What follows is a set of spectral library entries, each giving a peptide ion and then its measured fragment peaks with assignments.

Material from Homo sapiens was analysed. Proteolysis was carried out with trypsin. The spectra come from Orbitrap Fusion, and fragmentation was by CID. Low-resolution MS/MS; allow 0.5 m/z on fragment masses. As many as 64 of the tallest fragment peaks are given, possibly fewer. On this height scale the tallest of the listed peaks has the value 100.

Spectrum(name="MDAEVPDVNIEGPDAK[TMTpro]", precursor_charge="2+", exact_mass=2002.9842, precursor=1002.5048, masses=[316.10,415.18,429.14,447.20,451.33,518.21,522.34,528.24,539.35,546.25,547.22,668.34,721.09,725.46,730.02,734.53,735.56,758.37,779.51,790.49,791.53,792.53,839.45,843.93,857.40,858.36,879.51,881.13,902.54,919.58,920.56,921.57,954.48,955.81,956.71,971.48,984.64,985.42,993.63,1033.62,1034.64,1066.55,1067.50,1084.54,1085.50,1146.76,1147.70,1148.67,1196.60,1213.61,1214.53,1246.78,1247.75,1270.60,1361.79,1441.81,1457.85,1458.84,1459.84,1482.67,1483.59,1553.69,1554.65,1557.92], heights=[2,5,2,4,6,3,7,2,3,14,2,5,4,2,81,14,2,4,18,3,37,5,2,3,17,3,4,2,6,2,32,5,2,3,2,5,3,2,2,11,2,2,2,18,4,2,37,10,3,12,4,6,2,5,2,2,5,100,28,3,2,5,2,2], assignment=["","","b4-H2O","b4","y1","a5","y2","b5-H2O","","b5","b5 isotope","","","","y11++","y4","y4 isotope","b7","y12++","","y5","y5 isotope","b8-H2O","y13++","b8","b8 isotope","y14++","","y6-H2O","","y6","y6 isotope","b9-NH3","","","b9","","","precursor-H2O++","y7","y7 isotope","b10-H2O","b10-NH3","b10","b10 isotope","","y8","y8 isotope","b11-NH3","b11","b11 isotope","y9","y9 isotope","b12","y10","y11-NH3","","y11","y11 isotope","b14","b14 isotope","b15","b15 isotope","y12"])
Confidence in the match: 99%